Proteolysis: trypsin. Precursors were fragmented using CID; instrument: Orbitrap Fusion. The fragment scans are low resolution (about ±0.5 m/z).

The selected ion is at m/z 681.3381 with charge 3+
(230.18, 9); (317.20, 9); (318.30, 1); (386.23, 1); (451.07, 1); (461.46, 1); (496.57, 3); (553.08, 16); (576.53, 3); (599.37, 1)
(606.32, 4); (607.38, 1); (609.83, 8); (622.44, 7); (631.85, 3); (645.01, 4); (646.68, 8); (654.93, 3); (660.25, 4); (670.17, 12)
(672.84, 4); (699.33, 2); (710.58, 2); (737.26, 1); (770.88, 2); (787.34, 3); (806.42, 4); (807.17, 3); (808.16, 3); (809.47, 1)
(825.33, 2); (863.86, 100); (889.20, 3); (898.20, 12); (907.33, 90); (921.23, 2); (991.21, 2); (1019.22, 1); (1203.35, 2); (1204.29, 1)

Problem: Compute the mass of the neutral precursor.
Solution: The calculation (m/z − 1.00728) × 3 returns 2040.992 Da.

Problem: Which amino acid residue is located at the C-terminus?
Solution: N, asparagine.

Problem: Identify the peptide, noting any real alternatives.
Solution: [+229.1629]-QFTPC[+57.0215]QLLADHANSPN, 99%

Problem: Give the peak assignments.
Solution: y_2 at 230.18, y_3 at 317.20, y_12²⁺ at 670.17, b_3 at 606.32, b_7²⁺ at 553.08, b_8²⁺ at 609.83, b_9²⁺ at 645.01, b_12²⁺ at 806.42, b_13²⁺ at 863.86, b_14²⁺ at 907.33, y_6-NH3 at 622.44, b_14-H2O²⁺ at 898.20, b_3 M+1 at 607.38